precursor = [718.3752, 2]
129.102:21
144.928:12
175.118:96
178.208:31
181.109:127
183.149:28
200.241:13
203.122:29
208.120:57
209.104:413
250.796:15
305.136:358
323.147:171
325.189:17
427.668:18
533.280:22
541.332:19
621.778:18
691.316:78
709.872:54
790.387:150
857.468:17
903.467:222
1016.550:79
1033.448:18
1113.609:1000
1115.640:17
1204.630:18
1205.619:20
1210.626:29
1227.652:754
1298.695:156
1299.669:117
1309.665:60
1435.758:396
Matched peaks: 175.118 (y1); 691.316 (y6); 790.387 (y7); 903.467 (y8); 1016.550 (y9); 1113.609 (y10); 1227.652 (y11); 1298.695 (y12); 209.104 (b2); 323.147 (b3); 533.280 (b5); 1210.626 (y11-NH3); 305.136 (b3-H2O); 181.109 (a2); 709.872 (parent-NH3++); 325.189 (int. NPI)
Interpretation: HANPIIVSAGWDR
Confidence: 0.99
PTMs: none
Molecular formula: C64H98N20O18
Monoisotopic mass: 1434.7368 Da
Precursor mass error: -0.7 ppm
Matched intensity: 80%
From protein: Small ribosomal subunit protein RACK1 (LOC118272196, A0A2H1WAA4)
Location: 160-172
Species: Spodoptera frugiperda
Neutral mass: 1434.736 Da
Peptide ends: one end was not made by the enzyme
Order taken from the database: S8-D12

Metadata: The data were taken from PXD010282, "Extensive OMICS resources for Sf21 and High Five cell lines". Species in the dataset: Spodoptera frugiperda and Trichoplusia ni. Experimental condition: strain: High Five; material: cells; extract: tryptic peptides, high pH reversed-phase prefractionated; method: MaxQuant Andromeda peak list, HCD FTMS. Digestion: trypsin. Charge deconvolution was applied to those fragments whose charge was readable.